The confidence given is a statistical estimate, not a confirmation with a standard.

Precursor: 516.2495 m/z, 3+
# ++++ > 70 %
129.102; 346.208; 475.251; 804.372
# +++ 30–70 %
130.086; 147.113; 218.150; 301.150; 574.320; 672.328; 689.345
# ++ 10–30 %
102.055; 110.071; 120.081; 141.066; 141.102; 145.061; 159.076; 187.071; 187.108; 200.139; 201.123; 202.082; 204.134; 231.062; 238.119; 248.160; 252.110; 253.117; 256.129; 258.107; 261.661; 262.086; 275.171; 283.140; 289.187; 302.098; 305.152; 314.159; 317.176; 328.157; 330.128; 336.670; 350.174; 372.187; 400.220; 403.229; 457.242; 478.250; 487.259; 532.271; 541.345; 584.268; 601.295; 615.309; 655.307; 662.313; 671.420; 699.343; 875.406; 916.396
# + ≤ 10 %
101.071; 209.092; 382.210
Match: (+57.02)-DKVSNAADDVEGAAK - 70%
What each peak is: y1 at 147.113 | y2 at 218.150 | y3 at 289.187 | y4 at 346.208 | y5 at 475.251 | y6 at 574.320 | y7 at 689.345 | y8 at 804.372 | y9 at 875.406 | b2 at 301.150 | b3 at 400.220 | b5 at 601.295 | b6 at 672.328 | b6++ at 336.670 | b7++ at 372.187 | y1-H2O at 129.102 | y1-NH3 at 130.086 | y2-H2O at 200.139 | y2-NH3 at 201.123 | y5-H2O at 457.242 | b2-H2O at 283.140 | b3-H2O at 382.210 | b5-NH3 at 584.268 | b6-NH3 at 655.307 | b6-NH3++ at 328.157 | a1 at 145.061 | int(AD-CO) at 159.076 | int(AD) at 187.071 | int(VS) at 187.108 | int(SN) at 202.082 | int(DD) at 231.062 | int(AAD) at 258.107 | int(ADD) at 302.098 | int(DDV) at 330.128 | imm(E) at 102.055

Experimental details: The sample derives from Chlorella vulgaris. Experimental condition: material: whole cells; treatment: spark discharge; extract: pellet; time: directly processed. Enzymatic digestion was performed using trypsin. MS instrument: Q Exactive | fragmentation: HCD.